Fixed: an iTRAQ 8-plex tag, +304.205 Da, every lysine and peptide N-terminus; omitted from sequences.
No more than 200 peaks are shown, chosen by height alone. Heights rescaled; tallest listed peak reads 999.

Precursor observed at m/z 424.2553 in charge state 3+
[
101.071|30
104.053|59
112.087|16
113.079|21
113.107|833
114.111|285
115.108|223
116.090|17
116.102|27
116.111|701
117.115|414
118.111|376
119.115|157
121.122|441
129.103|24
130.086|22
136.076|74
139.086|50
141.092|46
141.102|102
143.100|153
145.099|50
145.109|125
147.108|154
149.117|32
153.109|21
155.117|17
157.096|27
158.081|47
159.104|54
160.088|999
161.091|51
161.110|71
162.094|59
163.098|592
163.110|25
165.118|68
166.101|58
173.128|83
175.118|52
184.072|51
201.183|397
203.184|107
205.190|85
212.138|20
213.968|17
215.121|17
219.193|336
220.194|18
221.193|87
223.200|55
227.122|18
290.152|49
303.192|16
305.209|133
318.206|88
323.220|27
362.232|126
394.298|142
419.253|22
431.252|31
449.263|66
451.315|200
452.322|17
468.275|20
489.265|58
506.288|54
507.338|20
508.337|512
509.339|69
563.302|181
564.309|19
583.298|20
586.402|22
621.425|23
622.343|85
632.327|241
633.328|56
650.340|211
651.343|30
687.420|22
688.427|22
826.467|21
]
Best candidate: GSGGSLGK, near certain
PTMs: only the fixed ones | Molecular formula: C40[13C]14H95N15[15N]2O17 | Theoretical neutral mass: 1269.7502 Da | Error: -4.8 ppm | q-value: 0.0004 | Protein's organism: Acanthochromis polyacanthus | Neutral mass: 1269.744 Da | Residues the ladder does not order: none
Assigned peaks: reporter 113.107 | reporter 116.111 | y2 508.337 | reporter 121.122 | reporter 117.115 | reporter 118.111 | reporter 114.111 | b5-H2O 632.327 | reporter 115.108 | b5 650.340 | y1 451.315 | b4 563.302 | reporter 119.115 | cleaved tag 305.209 | b1 362.232 | a5 622.343 | y2 isotope 509.339 | b2 449.263 | b5-H2O isotope 633.328 | b3 506.288 | b2-H2O 431.252 | b5 isotope 651.343 | reporter 116.102 | y3 621.425 | b4 isotope 564.309 | y1 isotope 452.322

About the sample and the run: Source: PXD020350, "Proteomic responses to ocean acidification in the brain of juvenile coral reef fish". The sample was taken from Acanthochromis polyacanthus. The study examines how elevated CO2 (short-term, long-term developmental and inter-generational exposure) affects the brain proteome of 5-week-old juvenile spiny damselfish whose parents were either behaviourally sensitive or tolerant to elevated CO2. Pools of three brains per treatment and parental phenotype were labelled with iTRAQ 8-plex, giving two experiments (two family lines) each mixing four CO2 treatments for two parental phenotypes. Sample conditions: material: whole brain; time: juvenile, 5 weeks old; extract: protein, tryptic peptides, SCX fractionated; mixed channels: control and elevated CO2 (short-term, long-term, inter-generational) for sensitive and tolerant parental phenotypes. Protein digestion was performed with trypsin. These spectra were measured on Q Exactive HF.